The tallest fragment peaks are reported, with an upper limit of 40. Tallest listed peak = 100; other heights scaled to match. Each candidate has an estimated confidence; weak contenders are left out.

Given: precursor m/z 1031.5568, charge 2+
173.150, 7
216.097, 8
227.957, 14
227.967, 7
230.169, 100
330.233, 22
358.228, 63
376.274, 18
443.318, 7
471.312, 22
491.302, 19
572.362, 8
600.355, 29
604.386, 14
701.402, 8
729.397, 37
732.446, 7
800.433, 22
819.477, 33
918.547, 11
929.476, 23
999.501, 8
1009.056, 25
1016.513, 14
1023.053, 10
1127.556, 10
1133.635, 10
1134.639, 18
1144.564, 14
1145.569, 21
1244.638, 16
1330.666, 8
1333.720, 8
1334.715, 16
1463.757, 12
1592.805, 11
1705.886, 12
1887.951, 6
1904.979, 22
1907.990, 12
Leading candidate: [TMT6plex]-QLEEAESQVSQLS[Formyl]K[TMT6plex]
Match probability: 90%
Molecular formula: C82[13C]8H150N20[15N]2O32; Calculated mass: 2061.0996 Da; Mass error: -0.2 ppm
Explained peaks:
  230.169 cleaved tag
  358.228 b1
  729.397 b4
  819.477 y5
  600.355 b3
  929.476 b6
  800.433 b5
  471.312 b2
  330.233 a1
  491.302 y2
  376.274 y1
  1144.564 b8
  604.386 y3
  1016.513 b7
  918.547 y6
  1133.635 y8
  701.402 a4
  1330.666 b10
  1333.720 y10
  572.362 a3
  216.097 internal-SQ
  732.446 y4
  443.318 a2

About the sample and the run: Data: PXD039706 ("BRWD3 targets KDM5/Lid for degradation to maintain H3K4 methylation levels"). The sample derives from Drosophila melanogaster. Sample conditions: material: embryos; time: 18-24 h after egg laying; extract: anti-HA immunoprecipitation; mixed conditions: BRWD3-HA IP and Oregon-R control IP, 3 replicates each. The digestion used trypsin. The peptide ions were fragmented by HCD; the mass spectrometer was Orbitrap Fusion.